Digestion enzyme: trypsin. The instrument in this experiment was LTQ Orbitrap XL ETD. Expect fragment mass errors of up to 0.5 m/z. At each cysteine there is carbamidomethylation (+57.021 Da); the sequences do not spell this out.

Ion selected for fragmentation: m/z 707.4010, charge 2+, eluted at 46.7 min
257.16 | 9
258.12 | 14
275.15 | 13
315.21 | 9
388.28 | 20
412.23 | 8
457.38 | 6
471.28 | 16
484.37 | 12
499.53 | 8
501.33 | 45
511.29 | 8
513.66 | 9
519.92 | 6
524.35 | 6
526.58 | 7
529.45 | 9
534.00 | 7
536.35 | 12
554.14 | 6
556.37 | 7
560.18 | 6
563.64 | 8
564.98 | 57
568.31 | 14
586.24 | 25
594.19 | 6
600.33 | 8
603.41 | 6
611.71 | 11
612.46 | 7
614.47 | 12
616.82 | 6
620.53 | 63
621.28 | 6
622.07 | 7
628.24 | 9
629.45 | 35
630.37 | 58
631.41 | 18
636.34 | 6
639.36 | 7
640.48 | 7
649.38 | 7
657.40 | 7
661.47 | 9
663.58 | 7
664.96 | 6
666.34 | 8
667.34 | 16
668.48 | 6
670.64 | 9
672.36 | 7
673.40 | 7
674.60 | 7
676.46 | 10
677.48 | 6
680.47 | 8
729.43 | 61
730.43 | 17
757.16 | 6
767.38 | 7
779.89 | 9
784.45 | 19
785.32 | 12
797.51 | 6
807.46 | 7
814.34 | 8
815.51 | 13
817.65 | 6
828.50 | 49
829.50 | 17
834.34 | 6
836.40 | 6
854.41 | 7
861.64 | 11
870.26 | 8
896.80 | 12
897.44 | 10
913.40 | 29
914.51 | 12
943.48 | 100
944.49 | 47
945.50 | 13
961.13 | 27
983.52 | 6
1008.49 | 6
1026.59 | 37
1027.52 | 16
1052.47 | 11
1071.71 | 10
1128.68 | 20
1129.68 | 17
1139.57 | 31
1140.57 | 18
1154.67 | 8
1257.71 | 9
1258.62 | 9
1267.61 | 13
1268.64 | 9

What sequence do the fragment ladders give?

The precursor's neutral mass is 1412.787 Da, given m/z 707.4010 and charge 2+.

Start at 19.018 (water plus a proton) and follow the y series from the C-terminus:
y2 275.15: +256.13 = possibly K/Q + K/Q
y3 388.28: +113.13 = L/I
y4 501.33: +113.05 = L/I
y5 630.37: +129.04 = E
y6 729.43: +99.06 = V
y7 828.50: +99.07 = V
y8 943.48: +114.98 = D
y9 1071.71: +128.23 = K/Q
y10 1128.68: +56.97 = G
y11 1257.71: +129.03 = E
How far from the last y ion to MH+? 156.08 = a mass that would fit R, or G + V

The b ladder begins at 1.007 (a proton) and is read from the N-terminus:
b? 471.28: +470.27 = a gap, left open
b? 586.24: +114.96 = D
b? 784.45: +198.21 = a mass that would fit P + T, or V + V
b? 913.40: +128.95 = E
b? 1026.59: +113.19 = L/I
b? 1139.57: +112.98 = L/I
b? 1267.61: +128.04 = K/Q
Subtract the last b ion from the whole peptide (MH+, less water): 128.17 = K/Q

These singly charged ions give only part of the sequence: [156.08]EG(K/Q)DVVELL(K/Q)(K/Q). Read L as L or I.

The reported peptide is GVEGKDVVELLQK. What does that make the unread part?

The gap of 156.08 is GV, calculated 156.090.
Calculated mass 1412.787 Da; observed 1412.787 Da.

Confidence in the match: 99%
Assignments:
m/z 943.48: y8+
m/z 620.53: y11-H2O++
m/z 729.43: y6+
m/z 630.37: y5+
m/z 564.98: y10++
m/z 828.50: y7+
m/z 944.49: y8+ M+1
m/z 501.33: y4+
m/z 1026.59: b10+
m/z 629.45: y11++
m/z 1139.57: b11+
m/z 913.40: b9+
m/z 586.24: b6+
m/z 388.28: y3+
m/z 1128.68: y10+
m/z 784.45: b8+
m/z 1140.57: b11+ M+1
m/z 631.41: y5+ M+1
m/z 730.43: y6+ M+1
m/z 829.50: y7+ M+1
m/z 1129.68: y10+ M+1
m/z 471.28: b5+
m/z 1027.52: b10+ M+1
m/z 667.34: b7-H2O+
m/z 568.31: b6-H2O+
m/z 258.12: a3+ or y2-NH3+
m/z 1267.61: b12+
m/z 275.15: y2+
m/z 914.51: b9+ M+1
m/z 785.32: b8+ M+1
m/z 536.35: y9++
m/z 1071.71: y9+
m/z 1257.71: y11+
m/z 1268.64: b12+ M+1
m/z 315.21: a4+
m/z 257.16: y2-H2O+
m/z 1258.62: y11+ M+1
m/z 657.40: a7+
m/z 767.38: b8-NH3+
m/z 668.48: b7-H2O+ M+1
m/z 1008.49: b10-H2O+